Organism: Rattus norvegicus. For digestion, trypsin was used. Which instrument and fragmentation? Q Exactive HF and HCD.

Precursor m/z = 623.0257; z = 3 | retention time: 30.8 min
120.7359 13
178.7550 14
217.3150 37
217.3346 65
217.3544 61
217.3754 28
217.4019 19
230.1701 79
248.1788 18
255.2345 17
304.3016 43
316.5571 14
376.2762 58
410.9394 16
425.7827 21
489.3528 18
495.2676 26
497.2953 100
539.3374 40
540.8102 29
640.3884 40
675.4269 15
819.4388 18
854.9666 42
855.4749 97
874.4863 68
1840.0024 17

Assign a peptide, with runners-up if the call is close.
(+229.16)-K(+229.16)QYDSFTYK(+229.16) (confidence 0.99)

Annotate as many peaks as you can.
b4++ (497.2953), cleaved tag (230.1701), y5 (874.4863), y1 (376.2762), y2 (539.3374), y3 (640.3884), b5++ (540.8102), y6++ (495.2676)

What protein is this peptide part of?
Transmembrane emp24 domain-containing protein 3 (Tmed3, Q6AY25), residues 87 to 95.

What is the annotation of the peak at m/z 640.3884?
The ion at m/z 640.3884 is y3, corresponding to the last 3 residues (TYK), charge 1+.